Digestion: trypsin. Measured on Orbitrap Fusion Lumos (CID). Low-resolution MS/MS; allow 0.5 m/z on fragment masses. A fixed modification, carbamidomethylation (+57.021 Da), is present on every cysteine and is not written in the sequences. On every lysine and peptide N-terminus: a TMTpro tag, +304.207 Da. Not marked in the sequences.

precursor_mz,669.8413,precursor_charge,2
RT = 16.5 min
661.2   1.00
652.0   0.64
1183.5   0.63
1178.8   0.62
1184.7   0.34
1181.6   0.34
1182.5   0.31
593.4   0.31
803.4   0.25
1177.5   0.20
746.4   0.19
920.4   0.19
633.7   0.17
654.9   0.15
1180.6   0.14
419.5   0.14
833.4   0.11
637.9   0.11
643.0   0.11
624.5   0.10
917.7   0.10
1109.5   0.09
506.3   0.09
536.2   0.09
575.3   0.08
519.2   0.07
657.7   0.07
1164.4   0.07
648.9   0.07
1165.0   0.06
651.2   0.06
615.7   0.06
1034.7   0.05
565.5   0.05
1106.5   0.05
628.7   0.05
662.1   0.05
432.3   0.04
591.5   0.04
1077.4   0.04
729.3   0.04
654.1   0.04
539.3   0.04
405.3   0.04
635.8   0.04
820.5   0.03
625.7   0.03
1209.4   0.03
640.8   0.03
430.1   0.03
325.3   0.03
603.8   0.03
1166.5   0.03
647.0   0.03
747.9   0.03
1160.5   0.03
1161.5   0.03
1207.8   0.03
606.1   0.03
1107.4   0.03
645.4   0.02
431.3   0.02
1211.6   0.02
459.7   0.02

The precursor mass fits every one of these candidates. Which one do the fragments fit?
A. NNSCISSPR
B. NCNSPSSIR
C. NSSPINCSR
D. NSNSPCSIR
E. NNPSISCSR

C

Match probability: 0.99
Assigned peaks: 661.2 (p-H2O 2+); 593.4 (b3); 803.4 (b5); 746.4 (y6); 920.4 (y8); 833.4 (y7); 917.7 (b6); 506.3 (b2); 536.2 (y4); 575.3 (b3-H2O); 519.2 (y4-NH3); 1077.4 (b7); 729.3 (y6-NH3); 405.3 (y3-NH3); 325.3 (y5 2+)